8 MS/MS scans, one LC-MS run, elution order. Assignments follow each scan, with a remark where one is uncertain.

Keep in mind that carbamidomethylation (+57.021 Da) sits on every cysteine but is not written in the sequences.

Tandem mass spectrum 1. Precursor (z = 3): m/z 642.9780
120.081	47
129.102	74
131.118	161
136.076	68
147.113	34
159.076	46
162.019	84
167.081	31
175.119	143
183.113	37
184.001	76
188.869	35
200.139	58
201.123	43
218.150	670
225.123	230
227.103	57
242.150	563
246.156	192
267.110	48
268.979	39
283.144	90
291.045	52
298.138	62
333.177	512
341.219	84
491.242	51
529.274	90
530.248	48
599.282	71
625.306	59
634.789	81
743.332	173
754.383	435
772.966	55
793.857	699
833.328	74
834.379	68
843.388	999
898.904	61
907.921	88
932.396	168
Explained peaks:
y1 +R	175.119
y2 +A	246.156
y5 +GPE	529.274
y8 +GPA	754.383
y11^2+ +APD[Cation:Na]	530.248
y15^2+	743.332
y16^2+ +T	793.857
y17^2+ +V	843.388
b2 +IQ	242.150
b3 +V	341.219
y17-H2O^2+	834.379
y18-NH3^2+	898.904
b2-NH3	225.123
int(VT-H2O)	183.113
int(VT)	201.123
int(EP)	227.103
int(AEP)	298.138
Call: IQVTAEPEAPDGPAGPEAR with a sodium ion in place of a proton (+21.982 Da); the site is not settled
Estimated probability: 0.40

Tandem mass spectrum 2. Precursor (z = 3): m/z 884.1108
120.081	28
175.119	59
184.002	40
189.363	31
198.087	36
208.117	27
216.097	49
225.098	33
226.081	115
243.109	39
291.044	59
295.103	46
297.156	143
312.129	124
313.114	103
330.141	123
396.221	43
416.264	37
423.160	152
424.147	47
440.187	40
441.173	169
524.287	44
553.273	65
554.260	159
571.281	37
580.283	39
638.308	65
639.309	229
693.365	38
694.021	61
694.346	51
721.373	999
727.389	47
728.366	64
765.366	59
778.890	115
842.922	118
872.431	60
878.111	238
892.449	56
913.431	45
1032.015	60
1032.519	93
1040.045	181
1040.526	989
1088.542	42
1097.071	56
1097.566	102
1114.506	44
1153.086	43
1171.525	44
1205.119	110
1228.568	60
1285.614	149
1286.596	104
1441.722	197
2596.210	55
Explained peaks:
y1 +R	175.119
y12	1441.722
y12^2+	721.373
y13^2+ +N[Deamidated]	778.890
y14^2+ +Q	842.922
y15^2+ +V	892.449
y18^2+ +PAQ	1040.526
y19^2+ +L	1097.071
b2 +QN	243.109
b3 +S	330.141
b5 +QL	571.281
y18-NH3^2+	1032.015
y19-NH3^2+	1088.542
b2-H2O	225.098
b2-NH3	226.081
b3-H2O	312.129
b3-NH3	313.114
b4-H2O	440.187
b4-NH3	441.173
b5-H2O	553.273
b5-NH3	554.260
prec-H2O^3+	878.111
int(SQ-H2O)	198.087
int(SQ)	216.097
int(PAQ)	297.156
int(PAQV)	396.221
int(PAQVQN[Deamidated])	639.309
y18-NH3^2+ iso1	1032.519
y19^2+ iso1	1097.566
Call: QNSQLPAQVQN[Deamidated]GPSQEELEIQRR
Estimated probability: 0.90

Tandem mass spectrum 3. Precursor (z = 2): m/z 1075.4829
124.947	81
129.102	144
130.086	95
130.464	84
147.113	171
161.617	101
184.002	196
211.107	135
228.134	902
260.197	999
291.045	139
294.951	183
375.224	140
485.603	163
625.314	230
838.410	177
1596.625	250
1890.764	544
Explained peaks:
y1 +K	147.113
y2 +L	260.197
y3 +D	375.224
y5 +SY	625.314
y13	1596.625
b2 +VQ	228.134
b7	838.410
b16	1890.764
y1-H2O	129.102
y1-NH3	130.086
b2-NH3	211.107
Call: VQLNVFDEQGEEDSYDLK plus a sodium ion in place of a proton (+21.982 Da), site not determined
Estimated probability: 0.40

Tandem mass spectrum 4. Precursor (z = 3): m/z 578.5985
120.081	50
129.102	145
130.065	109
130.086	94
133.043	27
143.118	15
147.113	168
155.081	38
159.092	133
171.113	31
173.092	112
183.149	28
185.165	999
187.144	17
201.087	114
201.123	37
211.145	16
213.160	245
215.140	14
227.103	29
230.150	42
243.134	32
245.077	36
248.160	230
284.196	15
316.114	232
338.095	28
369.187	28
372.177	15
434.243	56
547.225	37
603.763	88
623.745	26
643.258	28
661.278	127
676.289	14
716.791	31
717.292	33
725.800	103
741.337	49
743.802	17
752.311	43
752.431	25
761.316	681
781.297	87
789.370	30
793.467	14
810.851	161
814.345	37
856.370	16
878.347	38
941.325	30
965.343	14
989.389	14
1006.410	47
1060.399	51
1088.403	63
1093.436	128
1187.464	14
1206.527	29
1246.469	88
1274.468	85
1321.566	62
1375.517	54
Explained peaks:
y1 +K	147.113
y2 +T	248.160
y3 +W	434.243
y5 +CF	741.337
y6 +D[Cation:Na]	878.347
y7 +Q	1006.410
y8 +S	1093.436
y8^2+	547.225
y9 +L	1206.527
y9^2+	603.763
y10^2+ +D	661.278
y11^2+ +E	725.800
y12^2+ +A	761.316
y13^2+ +V	810.851
b2 +LV	213.160
b3 +A	284.196
y1-H2O	129.102
y1-NH3	130.086
y2-H2O	230.150
y11-H2O^2+	716.791
y11-NH3^2+	717.292
y12-H2O^2+	752.311
a2	185.165
int(VA-CO)	143.118
int(VA)	171.113
int(AE-CO)	173.092
int(AE)	201.087
int(LS)	201.123
int(ED)	245.077
int(AED)	316.114
imm. F	120.081
imm. C(cam)	133.043
imm. W	159.092
Call: LVAEDLSQDCFWTK with a sodium ion in place of a proton (+21.982 Da); the site is not settled
Estimated probability: 0.90

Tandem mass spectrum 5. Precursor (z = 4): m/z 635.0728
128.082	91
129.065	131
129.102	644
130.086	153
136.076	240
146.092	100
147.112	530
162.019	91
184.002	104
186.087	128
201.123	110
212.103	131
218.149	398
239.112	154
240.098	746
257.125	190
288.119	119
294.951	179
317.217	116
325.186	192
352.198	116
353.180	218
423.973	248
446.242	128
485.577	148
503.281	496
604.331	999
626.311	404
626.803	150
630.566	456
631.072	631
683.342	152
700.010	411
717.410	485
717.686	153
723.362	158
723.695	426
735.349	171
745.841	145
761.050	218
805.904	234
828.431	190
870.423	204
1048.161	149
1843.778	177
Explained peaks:
y1 +K	147.112
y2 +A	218.149
y3 +V	317.217
y5 +GE	503.281
y6 +T	604.331
y7 +L	717.410
y15^2+	805.904
y20^3+	723.362
y21^3+ +I	761.050
b2 +QQ	257.125
y1-H2O	129.102
y1-NH3	130.086
y2-NH3	201.123
y8-NH3	828.431
b2-H2O	239.112
b2-NH3	240.098
b3-H2O	352.198
b3-NH3	353.180
prec-H2O^4+	630.566
int(TGE)	288.119
Call: QQIATEKQDLEAEVSQLTGEVAK + a sodium ion in place of a proton (+21.982 Da) (site open)
Estimated probability: 0.40

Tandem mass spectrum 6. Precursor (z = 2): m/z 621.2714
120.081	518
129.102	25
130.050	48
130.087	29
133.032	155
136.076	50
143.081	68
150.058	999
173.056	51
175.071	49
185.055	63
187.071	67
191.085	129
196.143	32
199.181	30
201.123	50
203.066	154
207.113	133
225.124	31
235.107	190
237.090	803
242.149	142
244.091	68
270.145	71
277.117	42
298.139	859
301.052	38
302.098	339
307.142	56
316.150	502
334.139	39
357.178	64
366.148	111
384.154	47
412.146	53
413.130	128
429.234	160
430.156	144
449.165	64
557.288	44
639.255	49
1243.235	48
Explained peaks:
y1 +M	150.058
y2 +S	237.090
y3 +F	384.154
b2 +DS	203.066
b3 +L	316.150
b4 +L	429.234
b5 +Q	557.288
y3-H2O	366.148
b2-H2O	185.055
b3-H2O	298.139
a2	175.071
int(DG)	173.056
int(GE)	187.071
int(SL)	201.123
int(FS-CO)	207.113
int(FS)	235.107
int(LQ)	242.149
int(QD)	244.091
int(EF)	277.117
int(DGE)	302.098
int(GEF)	334.139
int(LQD)	357.178
int(QDGE)	430.156
int(DGEF)	449.165
imm. F	120.081
Call: DSLLQDGEFSM
Estimated probability: 0.99

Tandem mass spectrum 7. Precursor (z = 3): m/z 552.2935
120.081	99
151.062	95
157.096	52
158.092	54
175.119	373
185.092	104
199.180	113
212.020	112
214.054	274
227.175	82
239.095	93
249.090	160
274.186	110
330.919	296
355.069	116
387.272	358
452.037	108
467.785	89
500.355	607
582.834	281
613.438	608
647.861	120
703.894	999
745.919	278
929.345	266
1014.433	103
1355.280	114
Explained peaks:
y1 +R	175.119
y2 +V	274.186
y3 +L	387.272
y4 +L	500.355
y5 +L	613.438
y8^2+ +E[Cation:Na]GI	467.785
y10^2+ +TE	582.834
y12^2+ +LE	703.894
b2 +TM[Oxidation]	249.090
b8	929.345
y1-NH3	158.092
b2-CH4SO	185.092
int(IL-CO)	199.180
int(IL)	227.175
Call: TM[Oxidation]LETEEGILLLVR plus a sodium ion in place of a proton (+21.982 Da), site not determined
Estimated probability: 0.90

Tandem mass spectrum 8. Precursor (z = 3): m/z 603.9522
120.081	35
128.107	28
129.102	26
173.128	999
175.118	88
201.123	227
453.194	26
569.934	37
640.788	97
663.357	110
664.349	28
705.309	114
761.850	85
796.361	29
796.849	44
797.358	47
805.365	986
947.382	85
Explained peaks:
y1 +R	175.118
y5	663.357
y10^2+	640.788
y11^2+ +E	705.309
y12^2+ +I	761.850
y13^2+ +S	805.365
b2 +TV	201.123
y13-H2O^2+	796.361
y13-NH3^2+	796.849
a2	173.128
imm. F	120.081
y13-NH3^2+ iso1	797.358
Call: TVSIEEFFGDLNNFR + a sodium ion in place of a proton (+21.982 Da) (site open)
Estimated probability: 0.40

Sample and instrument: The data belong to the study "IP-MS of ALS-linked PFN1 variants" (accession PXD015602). Species: Homo sapiens. Proteins were proteolysed with trypsin. Acquisition: HCD on Q Exactive.